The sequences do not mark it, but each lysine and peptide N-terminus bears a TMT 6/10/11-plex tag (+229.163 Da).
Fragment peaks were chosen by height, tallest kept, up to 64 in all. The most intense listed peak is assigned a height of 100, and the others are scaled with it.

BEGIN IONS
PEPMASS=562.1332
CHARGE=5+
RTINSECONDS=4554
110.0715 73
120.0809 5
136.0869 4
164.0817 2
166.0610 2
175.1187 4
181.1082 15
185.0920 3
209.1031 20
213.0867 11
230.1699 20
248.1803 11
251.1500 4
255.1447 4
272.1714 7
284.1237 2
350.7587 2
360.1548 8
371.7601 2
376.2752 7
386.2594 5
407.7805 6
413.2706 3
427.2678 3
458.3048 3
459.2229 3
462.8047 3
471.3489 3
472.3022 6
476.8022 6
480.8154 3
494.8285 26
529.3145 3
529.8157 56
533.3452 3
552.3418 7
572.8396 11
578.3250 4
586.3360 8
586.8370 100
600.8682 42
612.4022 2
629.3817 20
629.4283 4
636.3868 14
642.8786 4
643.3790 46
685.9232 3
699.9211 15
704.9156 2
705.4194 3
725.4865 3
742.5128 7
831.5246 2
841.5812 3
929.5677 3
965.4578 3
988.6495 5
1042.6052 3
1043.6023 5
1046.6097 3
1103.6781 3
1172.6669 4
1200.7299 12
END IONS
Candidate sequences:
  KLNEDNLLHAPDFVIKPR [0.99]
Mods: only the fixed ones | Formula: C120[13C]12H215N30[15N]3O33 | Theoretical neutral mass: 2805.6474 Da | Precursor mass error: -6.3 ppm | Matched intensity: 82% | Cleavages seen: 16 of 17 | Measured neutral mass: 2805.630 Da | Stretches of unproven order: K1-L2
Ions assigned: y(1) +R 175.1187, y(2) +P 272.1714, y(3) +K 629.4283, y(4) +I 742.5128, y(4) 2+ 371.7601, y(5) +V 841.5812, y(6) +F 988.6495, y(6) 2+ 494.8285, y(7) +D 1103.6781, y(7) 2+ 552.3418, y(8) +P 1200.7299, y(8) 2+ 600.8682, y(9) 2+ +A 636.3868, y(10) 2+ +H 704.9156, b(2) 2+ +KL 350.7587, b(3) 2+ +N 407.7805, b(4) 2+ +E 472.3022, b(5) 2+ +D 529.8157, b(6) +N 1172.6669, b(6) 2+ 586.8370, b(7) 2+ +L 643.3790, b(8) 2+ +L 699.9211, y(2)-NH3 255.1447, y(3)-NH3 612.4022, y(4)-NH3 725.4865, b(6)-NH3 2+ 578.3250, internal-HA-CO 181.1082, internal-PD-CO 185.0920, internal-HA 209.1031, internal-PD 213.0867, internal-LH 251.1500, internal-APD 284.1237, internal-PDF 360.1548, internal-PDFV 459.2229, internal-IK 471.3489, internal-PDFVIK 929.5677, Imm-H 110.0715, Imm-F 120.0809, intact tag 230.1699, y(10) 2+ M+1 705.4194

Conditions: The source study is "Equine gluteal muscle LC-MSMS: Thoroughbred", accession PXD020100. Derived from Equus caballus. Experimental condition: strain: Thoroughbred; material: gluteus medius muscle; mixed groups: 5 RER-susceptible and 5 control horses in one TMT11 multiplex. The enzyme used for digestion was trypsin. Data acquired on Q Exactive HF.